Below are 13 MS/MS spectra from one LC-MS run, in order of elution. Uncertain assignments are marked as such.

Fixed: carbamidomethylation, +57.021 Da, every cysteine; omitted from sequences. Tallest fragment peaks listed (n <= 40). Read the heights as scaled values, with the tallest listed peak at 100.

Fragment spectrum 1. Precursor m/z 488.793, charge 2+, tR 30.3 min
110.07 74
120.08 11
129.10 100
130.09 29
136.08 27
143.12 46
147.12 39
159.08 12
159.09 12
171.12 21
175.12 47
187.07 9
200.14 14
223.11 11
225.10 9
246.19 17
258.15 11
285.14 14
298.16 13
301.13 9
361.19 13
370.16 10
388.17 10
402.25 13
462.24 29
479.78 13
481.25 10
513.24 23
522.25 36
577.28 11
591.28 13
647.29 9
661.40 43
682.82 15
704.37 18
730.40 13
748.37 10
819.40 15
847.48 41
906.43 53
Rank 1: KWGTGTVVK at M+1 0.99
Peak assignments:
ion	m/z
y1-18	129.10
y1-17	130.09
y1	147.12
imm(W)	159.09
y2	246.19
internal-GTV	258.15
b2-17	298.16
precursor-17^2+	479.78
y7	661.40
b7	730.40
y8	847.48

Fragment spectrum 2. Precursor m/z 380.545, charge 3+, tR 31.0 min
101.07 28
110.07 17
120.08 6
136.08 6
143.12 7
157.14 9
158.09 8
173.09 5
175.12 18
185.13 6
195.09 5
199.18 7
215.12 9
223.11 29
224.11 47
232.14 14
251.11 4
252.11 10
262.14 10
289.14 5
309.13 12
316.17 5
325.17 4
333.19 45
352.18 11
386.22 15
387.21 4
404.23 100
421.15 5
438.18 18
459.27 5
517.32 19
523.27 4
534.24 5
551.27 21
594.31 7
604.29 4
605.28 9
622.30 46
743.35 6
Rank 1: NGHELAIATGR at M+1 0.99
Peak assignments:
ion	m/z
imm(H)	110.07
internal-LA-28	157.14
y1-17	158.09
internal-AT	173.09
y1	175.12
internal-LA	185.13
internal-GH	195.09
y2-17	215.12
y2	232.14
b3	309.13
y3-17	316.17
y3	333.19
y4-18	386.22
y4	404.23
b4-17	421.15
b4	438.18
y5	517.32
a5	523.27
b5-17	534.24
b5	551.27
a6	594.31
b6-18	604.29
b6-17	605.28
b6	622.30

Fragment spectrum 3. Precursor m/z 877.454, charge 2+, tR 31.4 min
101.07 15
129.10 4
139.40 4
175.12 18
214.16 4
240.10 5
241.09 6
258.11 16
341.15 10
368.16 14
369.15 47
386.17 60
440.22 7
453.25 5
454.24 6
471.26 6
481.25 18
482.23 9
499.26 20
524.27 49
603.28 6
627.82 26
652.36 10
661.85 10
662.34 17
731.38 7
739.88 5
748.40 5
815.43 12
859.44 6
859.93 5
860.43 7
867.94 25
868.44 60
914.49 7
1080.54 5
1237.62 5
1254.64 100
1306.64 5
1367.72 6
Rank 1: QEQIPNEVYKPHDR at M+1 0.99
Peak assignments:
ion	m/z
a1	101.07
y1	175.12
b2-18	240.10
b2-17	241.09
b2	258.11
internal-PNE	341.15
b3-18	368.16
b3-17	369.15
b3	386.17
internal-PNEV	440.22
internal-QIPN	453.25
internal-IPNE	454.24
a4	471.26
b4-18	481.25
b4-17	482.23
b4	499.26
y4	524.27
internal-PNEVY	603.28
y10^2+	627.82
y5	652.36
internal-PNEVYK	731.38
y12-17^2+	739.88
y12^2+	748.40
y6	815.43
precursor-18^2+	867.94
precursor-17^2+	868.44
y7	914.49
y10-17	1237.62
y10	1254.64
y11	1367.72

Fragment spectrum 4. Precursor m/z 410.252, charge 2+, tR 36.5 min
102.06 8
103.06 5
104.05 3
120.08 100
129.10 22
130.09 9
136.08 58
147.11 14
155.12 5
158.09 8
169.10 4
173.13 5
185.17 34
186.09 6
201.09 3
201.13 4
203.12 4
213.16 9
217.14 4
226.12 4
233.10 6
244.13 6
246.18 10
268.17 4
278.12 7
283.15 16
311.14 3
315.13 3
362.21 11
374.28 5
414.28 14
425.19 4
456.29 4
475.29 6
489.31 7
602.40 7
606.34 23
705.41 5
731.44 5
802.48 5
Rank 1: LVMLSQK at M+1 0.99
Peak assignments:
ion	m/z
imm(M)	104.05
y1-18	129.10
y1-17	130.09
y1	147.11
a2	185.17
b2	213.16
y3	362.21
y4	475.29
y5	606.34
y6	705.41

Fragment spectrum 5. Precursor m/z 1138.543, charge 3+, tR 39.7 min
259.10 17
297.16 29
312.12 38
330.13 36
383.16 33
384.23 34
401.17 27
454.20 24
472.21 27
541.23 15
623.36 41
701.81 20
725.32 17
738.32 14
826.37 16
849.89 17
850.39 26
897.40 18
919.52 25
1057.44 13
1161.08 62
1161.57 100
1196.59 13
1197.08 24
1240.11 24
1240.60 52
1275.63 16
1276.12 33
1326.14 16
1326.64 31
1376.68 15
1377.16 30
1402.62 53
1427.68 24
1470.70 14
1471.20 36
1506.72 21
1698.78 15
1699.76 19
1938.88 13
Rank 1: EEAAASTTTASAPASKPAAPAQ(deam)PFTSTMGEM(ox)ETR at M+1 0.90
Peak assignments:
ion	m/z
b2	259.10
b3-18	312.12
b3	330.13
b4-18	383.16
internal-PASK	384.23
b4	401.17
b5-18	454.20
b5	472.21
b6-18	541.23
y12^2+	701.81
y6	738.32
y9	1057.44
y22^2+	1161.57
y23^2+	1197.08
y24^2+	1240.60
y25^2+	1276.12
y26^2+	1326.64
y27^2+	1377.16
y12	1402.62
y28^2+	1427.68
y29^2+	1471.20
y30^2+	1506.72
y15	1699.76
y18	1938.88

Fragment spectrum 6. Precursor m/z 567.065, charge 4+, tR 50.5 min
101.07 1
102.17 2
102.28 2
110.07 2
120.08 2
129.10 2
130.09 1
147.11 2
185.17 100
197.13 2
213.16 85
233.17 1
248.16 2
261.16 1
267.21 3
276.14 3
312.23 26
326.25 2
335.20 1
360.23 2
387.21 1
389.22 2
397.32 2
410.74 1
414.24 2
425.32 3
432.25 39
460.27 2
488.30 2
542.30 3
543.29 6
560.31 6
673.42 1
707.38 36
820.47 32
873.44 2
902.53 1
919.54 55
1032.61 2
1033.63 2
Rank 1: QIINNHAISTQEELLHYLK at M+1 0.60
Peak assignments:
ion	m/z
a1	101.07
imm(H)	110.07
y1-17	130.09
y1	147.11
b7-18^2+	387.21
y4-17	543.29
y4	560.31
y5	673.42

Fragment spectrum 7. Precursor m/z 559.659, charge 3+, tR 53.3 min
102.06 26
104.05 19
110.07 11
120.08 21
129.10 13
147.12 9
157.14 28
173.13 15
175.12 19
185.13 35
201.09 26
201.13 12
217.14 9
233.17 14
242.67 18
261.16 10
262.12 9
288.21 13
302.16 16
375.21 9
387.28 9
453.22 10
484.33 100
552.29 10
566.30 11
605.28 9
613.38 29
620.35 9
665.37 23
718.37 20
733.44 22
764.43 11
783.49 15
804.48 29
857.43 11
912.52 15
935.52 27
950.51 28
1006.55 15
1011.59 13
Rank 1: VSDLHLVEGIEPVLR at M+1 0.99
Peak assignments:
ion	m/z
imm(E)	102.06
imm(H)	110.07
y1	175.12
y4^2+	242.67
y2	288.21
y3	387.28
internal-SDLH	453.22
y4	484.33
b5	552.29
y5	613.38
b6	665.37
b7	764.43
y7	783.49
y8	912.52
b9	950.51
y9	1011.59

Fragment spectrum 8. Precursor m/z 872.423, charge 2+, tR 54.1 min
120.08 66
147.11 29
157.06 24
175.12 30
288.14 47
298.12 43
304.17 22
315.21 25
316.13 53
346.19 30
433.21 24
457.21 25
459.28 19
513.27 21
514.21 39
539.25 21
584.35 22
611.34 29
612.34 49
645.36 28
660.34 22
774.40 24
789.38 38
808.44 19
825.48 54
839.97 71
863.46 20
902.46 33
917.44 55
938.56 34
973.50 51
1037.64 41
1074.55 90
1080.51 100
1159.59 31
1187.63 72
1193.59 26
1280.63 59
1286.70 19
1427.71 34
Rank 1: EWFSLYQEQVEER at M+1 0.99
Peak assignments:
ion	m/z
imm(F)	120.08
y1	175.12
a2	288.14
y2	304.17
b2	316.13
y3	433.21
y5	660.34
y6	789.38
y7	917.44
y8	1080.51
y9	1193.59
y10	1280.63
y11	1427.71

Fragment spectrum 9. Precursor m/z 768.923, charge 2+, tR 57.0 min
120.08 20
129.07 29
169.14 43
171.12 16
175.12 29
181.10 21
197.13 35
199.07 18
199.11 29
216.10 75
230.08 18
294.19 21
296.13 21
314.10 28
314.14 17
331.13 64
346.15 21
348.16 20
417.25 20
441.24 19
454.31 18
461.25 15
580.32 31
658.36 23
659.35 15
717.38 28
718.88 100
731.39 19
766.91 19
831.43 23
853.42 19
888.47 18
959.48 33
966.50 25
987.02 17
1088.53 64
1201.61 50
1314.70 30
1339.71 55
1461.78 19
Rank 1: VPPYIIFSDESLR at M+1 0.99
Peak assignments:
ion	m/z
imm(F)	120.08
a2	169.14
y1	175.12
b2	197.13
b3	294.19
y12^2+	718.88
y7	853.42
y8	966.50
y11	1339.71

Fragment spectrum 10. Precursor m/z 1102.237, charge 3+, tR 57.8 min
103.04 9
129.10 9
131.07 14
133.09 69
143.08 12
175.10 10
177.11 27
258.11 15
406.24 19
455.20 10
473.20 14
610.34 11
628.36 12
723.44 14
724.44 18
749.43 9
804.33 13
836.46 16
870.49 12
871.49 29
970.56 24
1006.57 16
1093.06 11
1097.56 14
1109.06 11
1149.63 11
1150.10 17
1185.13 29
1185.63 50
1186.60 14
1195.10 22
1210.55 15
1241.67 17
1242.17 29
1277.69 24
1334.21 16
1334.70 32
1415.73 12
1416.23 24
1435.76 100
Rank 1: AADNTYNAIALDITEDKATTLNYSDLVTASK at M+2 0.85
Peak assignments:
ion	m/z
y1-18	129.10
b2	143.08
b3	258.11
y4	406.24
b5-18	455.20
b5	473.20
b8-17	804.33
y20^2+	1093.06
y10	1097.56
y21^2+	1149.63
y22^2+	1185.13
y22^2+ 13C	1185.63
y23^2+	1241.67
y23^2+ 13C	1242.17
y25^2+	1334.21
y26^2+	1415.73
y26^2+ 13C	1416.23

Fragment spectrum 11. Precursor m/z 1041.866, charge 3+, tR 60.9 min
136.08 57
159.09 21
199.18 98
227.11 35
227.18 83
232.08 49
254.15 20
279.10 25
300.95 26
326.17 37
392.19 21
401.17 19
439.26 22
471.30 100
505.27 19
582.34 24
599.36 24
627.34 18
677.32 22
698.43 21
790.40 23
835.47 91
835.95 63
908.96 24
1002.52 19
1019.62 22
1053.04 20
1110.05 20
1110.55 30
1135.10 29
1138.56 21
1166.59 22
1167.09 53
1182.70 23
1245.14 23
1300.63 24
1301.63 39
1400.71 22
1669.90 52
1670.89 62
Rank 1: LLYDEGVLDTWM(ox)PNEFYALHVQPNLK at M+2 0.70 or LLYDEGVLDTWM(ox)PN(deam)EFYALHVQPNLK at M+1 0.15
A deamidated peptide is hard to tell from a heavier isotope of the unmodified one.
Peak assignments (first sequence):
ion	m/z
imm(Y)	136.08
imm(W)	159.09
a2	199.18
b2	227.18
internal-YD	279.10
internal-LYD	392.19
internal-DEGV	401.17
y4	471.30
b4	505.27
y5-17	582.34
y5	599.36
y6	698.43
b7	790.40
y15^2+	908.96
y9	1019.62
y18^2+	1110.05
y18^2+ 13C	1110.55
y19^2+	1166.59
y19^2+ 13C	1167.09
y22-17^2+	1300.63
y14	1669.90
y14 13C	1670.89

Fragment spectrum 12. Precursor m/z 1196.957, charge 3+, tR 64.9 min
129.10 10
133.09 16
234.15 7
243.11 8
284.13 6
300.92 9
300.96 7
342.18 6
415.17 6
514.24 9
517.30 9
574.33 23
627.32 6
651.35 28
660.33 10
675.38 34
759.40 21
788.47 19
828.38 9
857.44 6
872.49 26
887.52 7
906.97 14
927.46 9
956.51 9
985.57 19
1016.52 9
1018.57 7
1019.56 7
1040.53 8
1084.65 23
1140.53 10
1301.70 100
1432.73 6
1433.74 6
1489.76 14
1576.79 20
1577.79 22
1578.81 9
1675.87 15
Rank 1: VKSDTEVILVDEELNQVVSGMPGEMVITGPSVSK at M+2 0.85 or VKSDTEVILVDEELN(deam)QVVSGMPGEMVITGPSVSK at M+1 0.05
A deamidated peptide is hard to tell from a heavier isotope of the unmodified one.
Peak assignments (first sequence):
ion	m/z
y1-18	129.10
y2	234.15
internal-NQ	243.11
internal-PGE	284.13
internal-NQV	342.18
internal-PGEMV	514.24
y5	517.30
y6	574.33
internal-PGEMVI	627.32
y13^2+	651.35
b6	660.33
y7	675.38
b7	759.40
y8	788.47
b8	872.49
b16^2+	906.97
b17^2+	956.51
b9	985.57
y10	1018.57
b10	1084.65
y13	1301.70
y14	1432.73
y14 13C	1433.74
y15	1489.76
y16	1576.79
y16 13C	1577.79
y17	1675.87

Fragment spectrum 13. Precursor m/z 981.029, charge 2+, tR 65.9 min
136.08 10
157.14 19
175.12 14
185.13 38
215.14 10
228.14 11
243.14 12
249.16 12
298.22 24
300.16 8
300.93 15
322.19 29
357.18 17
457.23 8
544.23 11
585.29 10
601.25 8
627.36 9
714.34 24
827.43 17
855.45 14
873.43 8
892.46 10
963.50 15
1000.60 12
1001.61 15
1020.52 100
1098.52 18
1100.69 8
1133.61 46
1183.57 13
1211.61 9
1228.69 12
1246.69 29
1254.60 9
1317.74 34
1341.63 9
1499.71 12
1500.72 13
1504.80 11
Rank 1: IEGEDVALIGANVLEDFR at M+1 0.90
Peak assignments:
ion	m/z
internal-AL-28	157.14
y1	175.12
internal-AL	185.13
a2	215.14
b2	243.14
internal-ALI	298.22
b3	300.16
y2	322.19
internal-VLED	457.23
b5	544.23
b7	714.34
b8	827.43
y7	892.46
y8	963.50
y9	1020.52
y10	1133.61
y11-18	1228.69
y11	1246.69
y12	1317.74

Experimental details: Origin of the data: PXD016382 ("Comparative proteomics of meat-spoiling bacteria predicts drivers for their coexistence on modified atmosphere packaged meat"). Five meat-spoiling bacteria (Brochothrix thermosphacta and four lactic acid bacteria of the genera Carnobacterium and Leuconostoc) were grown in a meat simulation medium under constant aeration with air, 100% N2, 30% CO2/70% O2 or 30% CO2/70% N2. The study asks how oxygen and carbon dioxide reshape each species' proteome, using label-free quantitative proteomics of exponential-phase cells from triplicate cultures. Sample conditions: material: bacterial cells; medium: meat simulation medium; time: exponential growth phase. Digestion protease: trypsin. Acquisition: HCD on Q Exactive HF-X.